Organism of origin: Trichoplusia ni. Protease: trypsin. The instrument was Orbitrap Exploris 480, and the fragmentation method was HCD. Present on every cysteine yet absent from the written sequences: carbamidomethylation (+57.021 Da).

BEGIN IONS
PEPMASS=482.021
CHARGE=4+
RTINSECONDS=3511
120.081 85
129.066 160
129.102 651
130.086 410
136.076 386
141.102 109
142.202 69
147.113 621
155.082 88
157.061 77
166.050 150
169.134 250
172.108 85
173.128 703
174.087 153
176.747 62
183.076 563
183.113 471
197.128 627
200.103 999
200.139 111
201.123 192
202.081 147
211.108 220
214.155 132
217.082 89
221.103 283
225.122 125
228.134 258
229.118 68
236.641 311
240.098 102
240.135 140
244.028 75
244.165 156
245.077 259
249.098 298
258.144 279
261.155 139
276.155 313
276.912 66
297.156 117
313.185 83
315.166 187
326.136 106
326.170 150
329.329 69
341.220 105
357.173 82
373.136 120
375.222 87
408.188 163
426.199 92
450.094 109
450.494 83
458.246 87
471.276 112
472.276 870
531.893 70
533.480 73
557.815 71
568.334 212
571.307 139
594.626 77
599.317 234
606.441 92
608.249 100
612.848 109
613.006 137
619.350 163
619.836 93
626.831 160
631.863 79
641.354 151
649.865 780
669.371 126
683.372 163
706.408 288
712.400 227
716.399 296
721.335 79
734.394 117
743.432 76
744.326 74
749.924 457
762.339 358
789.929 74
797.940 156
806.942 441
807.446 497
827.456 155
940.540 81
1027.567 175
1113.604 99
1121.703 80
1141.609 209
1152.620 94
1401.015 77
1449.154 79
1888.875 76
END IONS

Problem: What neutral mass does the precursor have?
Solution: 1924.055 Da, found by subtracting 1.00728 from the m/z and multiplying the difference by 4.

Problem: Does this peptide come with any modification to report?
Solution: Nope.

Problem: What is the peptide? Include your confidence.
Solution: AQINSLYVRHTGLPVEK 0.99

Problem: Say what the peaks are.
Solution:
m/z 129.102: y1-H2O
m/z 130.086: y1-NH3
m/z 136.076: Y immonium
m/z 147.113: y1
m/z 172.108: a2
m/z 183.076: b2-NH3
m/z 200.103: b2
m/z 236.641: y4 2+
m/z 258.144: y2-H2O
m/z 276.155: y2
m/z 297.156: internal INS-H2O
m/z 313.185: b3
m/z 315.166: internal INS
m/z 326.170: internal PVE
m/z 375.222: y3
m/z 471.276: y12 3+
m/z 472.276: y4
m/z 568.334: y10 2+
m/z 641.354: y11-NH3 2+
m/z 649.865: y11 2+
m/z 706.408: y12 2+
m/z 743.432: y7
m/z 749.924: y13 2+
m/z 797.940: y14-H2O 2+
m/z 806.942: y14 2+
m/z 807.446: y14 2+ M+1
m/z 1027.567: b9-H2O